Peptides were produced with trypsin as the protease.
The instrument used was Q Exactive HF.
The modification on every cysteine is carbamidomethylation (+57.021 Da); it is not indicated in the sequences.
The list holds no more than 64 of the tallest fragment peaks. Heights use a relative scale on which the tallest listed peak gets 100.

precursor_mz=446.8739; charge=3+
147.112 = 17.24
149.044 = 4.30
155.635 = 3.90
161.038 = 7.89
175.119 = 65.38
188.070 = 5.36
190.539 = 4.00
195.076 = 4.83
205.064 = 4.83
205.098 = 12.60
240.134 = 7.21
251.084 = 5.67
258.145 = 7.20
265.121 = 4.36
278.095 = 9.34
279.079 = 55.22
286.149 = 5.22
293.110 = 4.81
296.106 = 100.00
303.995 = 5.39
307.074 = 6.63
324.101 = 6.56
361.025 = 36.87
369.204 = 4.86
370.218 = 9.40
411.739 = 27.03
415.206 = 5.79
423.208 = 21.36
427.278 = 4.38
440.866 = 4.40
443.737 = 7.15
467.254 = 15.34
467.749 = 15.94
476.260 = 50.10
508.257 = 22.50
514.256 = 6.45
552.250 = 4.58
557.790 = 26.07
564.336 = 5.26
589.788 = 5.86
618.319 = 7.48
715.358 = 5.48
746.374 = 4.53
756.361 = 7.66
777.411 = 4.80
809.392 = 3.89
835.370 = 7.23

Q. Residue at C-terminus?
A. Arginine, R.

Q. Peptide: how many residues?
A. Peptide length = 10 residues.

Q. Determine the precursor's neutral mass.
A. That works out to 1337.600 Da: (m/z − 1.00728) × 3.

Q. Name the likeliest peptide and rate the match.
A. CYEM[Oxidation]ASHLRR, 99%

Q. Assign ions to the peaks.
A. 175.119 -> y1; 296.106 -> a2; 324.101 -> b2; 370.218 -> y6++; 411.739 -> y7-CH4SO++; 427.278 -> y3-NH3; 440.866 -> precursor-H2O+++; 443.737 -> y7++; 476.260 -> y8-CH4SO++; 508.257 -> y8++; 557.790 -> y9-CH4SO++; 564.336 -> y4-NH3; 589.788 -> y9++

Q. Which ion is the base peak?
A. m/z 296.106 is a2: the first 2 residues (CY), charge 1+, minus CO.

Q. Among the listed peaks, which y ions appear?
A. y1, y6, y7, y8 and y9.

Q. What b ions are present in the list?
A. b2.

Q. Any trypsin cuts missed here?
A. Total missed: 1 (after R9).